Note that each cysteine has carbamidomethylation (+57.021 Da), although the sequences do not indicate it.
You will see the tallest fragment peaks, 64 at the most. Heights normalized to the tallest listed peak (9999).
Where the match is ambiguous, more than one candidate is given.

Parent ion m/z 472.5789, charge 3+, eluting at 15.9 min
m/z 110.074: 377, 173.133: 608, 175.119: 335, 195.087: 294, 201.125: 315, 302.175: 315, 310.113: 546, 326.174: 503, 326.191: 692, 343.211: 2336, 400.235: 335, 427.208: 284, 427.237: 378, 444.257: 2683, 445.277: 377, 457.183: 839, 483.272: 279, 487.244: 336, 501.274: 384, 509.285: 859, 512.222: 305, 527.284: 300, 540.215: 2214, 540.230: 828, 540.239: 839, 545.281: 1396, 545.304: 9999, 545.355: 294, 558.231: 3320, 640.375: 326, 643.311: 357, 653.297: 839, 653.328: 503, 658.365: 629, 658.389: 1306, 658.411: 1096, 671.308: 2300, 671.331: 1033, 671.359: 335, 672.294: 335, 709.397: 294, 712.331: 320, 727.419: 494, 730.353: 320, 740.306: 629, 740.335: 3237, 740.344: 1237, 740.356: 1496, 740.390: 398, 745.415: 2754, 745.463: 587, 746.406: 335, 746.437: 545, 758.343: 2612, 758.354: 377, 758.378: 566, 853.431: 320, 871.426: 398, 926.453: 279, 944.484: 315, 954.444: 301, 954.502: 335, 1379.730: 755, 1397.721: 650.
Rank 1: HGDFTLSITTPAR
Posterior probability: 0.99
Mods: none
Explained intensity: 64%
Backbone bonds with an ion: 10 of 12
Neutral mass: 1414.715 Da
What each peak is:
m/z 110.074: 377 = Imm-H, 173.133: 608 = n/a, 175.119: 335 = y1, 195.087: 294 = b2, 201.125: 315 = LS internal, 302.175: 315 = n/a, 310.113: 546 = b3, 326.174: 503 = n/a, 326.191: 692 = n/a, 343.211: 2336 = y3, 400.235: 335 = n/a, 427.208: 284 = b8-H2O²⁺, 427.237: 378 = y4-NH3, 444.257: 2683 = y4, 445.277: 377 = n/a, 457.183: 839 = b4, 483.272: 279 = n/a, 487.244: 336 = n/a, 501.274: 384 = n/a, 509.285: 859 = n/a, 512.222: 305 = n/a, 527.284: 300 = y5-H2O, 540.215: 2214 = b5-H2O, 540.230: 828 = n/a, 540.239: 839 = n/a, 545.281: 1396 = n/a, 545.304: 9999 = y5, 545.355: 294 = n/a, 558.231: 3320 = b5, 640.375: 326 = y6-H2O, 643.311: 357 = n/a, 653.297: 839 = b6-H2O, 653.328: 503 = n/a, 658.365: 629 = n/a, 658.389: 1306 = y6, 658.411: 1096 = n/a, 671.308: 2300 = b6, 671.331: 1033 = n/a, 671.359: 335 = n/a, 672.294: 335 = n/a, 709.397: 294 = n/a, 712.331: 320 = n/a, 727.419: 494 = y7-H2O, 730.353: 320 = a7, 740.306: 629 = n/a, 740.335: 3237 = b7-H2O, 740.344: 1237 = n/a, 740.356: 1496 = n/a, 740.390: 398 = n/a, 745.415: 2754 = y7, 745.463: 587 = n/a, 746.406: 335 = n/a, 746.437: 545 = n/a, 758.343: 2612 = b7, 758.354: 377 = n/a, 758.378: 566 = n/a, 853.431: 320 = b8-H2O, 871.426: 398 = b8, 926.453: 279 = n/a, 944.484: 315 = n/a, 954.444: 301 = n/a, 954.502: 335 = n/a, 1379.730: 755 = n/a, 1397.721: 650 = n/a.

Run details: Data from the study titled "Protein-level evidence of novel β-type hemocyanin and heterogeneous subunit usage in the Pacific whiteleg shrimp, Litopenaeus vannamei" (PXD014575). Origin (species): Penaeus vannamei. Recorded for this sample: material: hemolymph. The protease used was trypsin. The instrument used was TripleTOF 5600.